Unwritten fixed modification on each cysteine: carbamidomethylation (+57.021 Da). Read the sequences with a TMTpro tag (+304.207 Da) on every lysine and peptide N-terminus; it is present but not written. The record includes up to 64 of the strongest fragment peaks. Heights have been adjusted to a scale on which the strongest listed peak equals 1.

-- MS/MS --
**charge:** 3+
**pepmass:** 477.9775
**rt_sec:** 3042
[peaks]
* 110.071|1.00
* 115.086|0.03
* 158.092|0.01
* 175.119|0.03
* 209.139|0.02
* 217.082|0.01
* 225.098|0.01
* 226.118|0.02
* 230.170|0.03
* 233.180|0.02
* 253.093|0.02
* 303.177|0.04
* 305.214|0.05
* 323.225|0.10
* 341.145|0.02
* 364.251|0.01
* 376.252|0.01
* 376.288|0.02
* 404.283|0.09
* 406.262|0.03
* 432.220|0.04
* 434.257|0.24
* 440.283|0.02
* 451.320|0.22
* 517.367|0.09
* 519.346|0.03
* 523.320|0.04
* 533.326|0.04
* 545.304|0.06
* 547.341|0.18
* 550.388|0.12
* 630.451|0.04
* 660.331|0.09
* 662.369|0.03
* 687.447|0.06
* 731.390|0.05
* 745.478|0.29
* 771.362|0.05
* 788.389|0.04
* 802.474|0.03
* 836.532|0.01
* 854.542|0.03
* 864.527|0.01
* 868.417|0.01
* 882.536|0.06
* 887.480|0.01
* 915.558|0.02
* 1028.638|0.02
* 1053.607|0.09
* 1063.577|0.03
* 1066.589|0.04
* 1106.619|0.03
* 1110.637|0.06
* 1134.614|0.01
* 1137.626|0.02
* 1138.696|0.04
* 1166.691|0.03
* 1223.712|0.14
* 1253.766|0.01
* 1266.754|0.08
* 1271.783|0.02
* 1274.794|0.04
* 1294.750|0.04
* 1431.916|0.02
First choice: VILDHVK 98%
Mods: only the fixed ones
Formula: C54[13C]14H116N12[15N]4O16
Monoisotopic mass: 1430.9106 Da
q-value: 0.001
Observed mass: 1430.911 Da
Stretches of unproven order: none
Peak annotations:
m/z 110.071: imm H
m/z 225.098: int(DH-CO)
m/z 253.093: int(DH)
m/z 305.214: intact tag
m/z 376.288: a1+
m/z 404.283: b1+
m/z 451.320: y1+
m/z 517.367: b2+
m/z 550.388: y2+
m/z 630.451: b3+
m/z 687.447: y3+
m/z 745.478: b4+
m/z 802.474: y4+
m/z 854.542: a5+
m/z 864.527: b5-H2O+
m/z 882.536: b5+
m/z 915.558: y5+
m/z 1028.638: y6+
m/z 1431.916: parent+

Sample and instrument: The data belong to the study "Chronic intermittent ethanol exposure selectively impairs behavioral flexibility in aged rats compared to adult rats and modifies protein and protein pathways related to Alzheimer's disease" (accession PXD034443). The sample under study is from Rattus norvegicus. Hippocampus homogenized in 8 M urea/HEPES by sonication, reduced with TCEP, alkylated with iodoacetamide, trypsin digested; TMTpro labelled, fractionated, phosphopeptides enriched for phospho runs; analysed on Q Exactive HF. The sample: material: hippocampus; time: aged (70 weeks old at start); tmt mix: ethanol gavage and water gavage rats; fraction: 11. Digestion enzyme: trypsin. What were the spectra measured on? Q Exactive HF.